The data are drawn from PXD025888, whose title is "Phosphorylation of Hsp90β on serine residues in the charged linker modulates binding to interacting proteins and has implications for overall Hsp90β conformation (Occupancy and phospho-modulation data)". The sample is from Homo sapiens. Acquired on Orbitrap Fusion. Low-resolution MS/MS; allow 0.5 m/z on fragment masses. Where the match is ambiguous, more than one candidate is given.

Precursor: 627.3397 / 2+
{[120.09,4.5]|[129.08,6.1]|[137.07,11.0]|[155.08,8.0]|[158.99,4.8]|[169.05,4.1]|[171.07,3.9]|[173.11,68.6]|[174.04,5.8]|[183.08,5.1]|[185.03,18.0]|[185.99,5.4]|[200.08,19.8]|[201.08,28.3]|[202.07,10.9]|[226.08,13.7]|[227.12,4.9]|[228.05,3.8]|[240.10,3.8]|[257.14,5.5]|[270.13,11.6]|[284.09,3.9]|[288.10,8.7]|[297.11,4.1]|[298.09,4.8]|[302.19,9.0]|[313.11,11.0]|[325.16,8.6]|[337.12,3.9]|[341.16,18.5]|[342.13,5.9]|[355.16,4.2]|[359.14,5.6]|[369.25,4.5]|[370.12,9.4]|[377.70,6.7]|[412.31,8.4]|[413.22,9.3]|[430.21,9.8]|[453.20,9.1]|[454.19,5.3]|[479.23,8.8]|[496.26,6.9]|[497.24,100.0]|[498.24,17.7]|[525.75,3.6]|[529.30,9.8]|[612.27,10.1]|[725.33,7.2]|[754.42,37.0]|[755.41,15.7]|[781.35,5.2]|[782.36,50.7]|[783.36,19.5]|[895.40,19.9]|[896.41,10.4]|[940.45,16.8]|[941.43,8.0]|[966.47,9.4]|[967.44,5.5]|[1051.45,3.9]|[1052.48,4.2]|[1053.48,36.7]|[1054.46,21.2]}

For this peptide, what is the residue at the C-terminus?
R (arginine).

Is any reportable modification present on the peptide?
Yes. Reportable: a heavy SILAC label on R13.

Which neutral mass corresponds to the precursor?
Subtract 1.00728 from the m/z and multiply the result by 2: 1252.665 Da.

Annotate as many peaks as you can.
173.11 [a2] | 183.08 [b2-H2O] | 185.03 [y1] | 201.08 [b2] | 270.13 [b3-H2O] | 288.10 [b3] | 313.11 [y3] | 341.16 [b4-H2O] | 359.14 [b4] | 479.23 [y5-H2O] | 497.24 [y5] | 498.24 [y5+i] | 529.30 [b6] | 612.27 [y6] | 725.33 [y7] | 782.36 [y8] | 783.36 [y8+i] | 895.40 [y9] | 896.41 [y9+i] | 941.43 [b10] | 966.47 [y10] | 967.44 [y10+i] | 1051.45 [b12-H2O] | 1052.48 [b12-NH3] | 1053.48 [y11] | 1054.46 [y11+i]

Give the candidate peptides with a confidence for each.
TVSALGLDPSGAR[Label:13C(6)15N(4)]
How sure: 99%

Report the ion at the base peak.
The annotation at m/z 497.24 is y5, which stands for the last 5 residues (PSGAR), charge 1+.

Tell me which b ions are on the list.
b2, b3, b4, b6 and b10.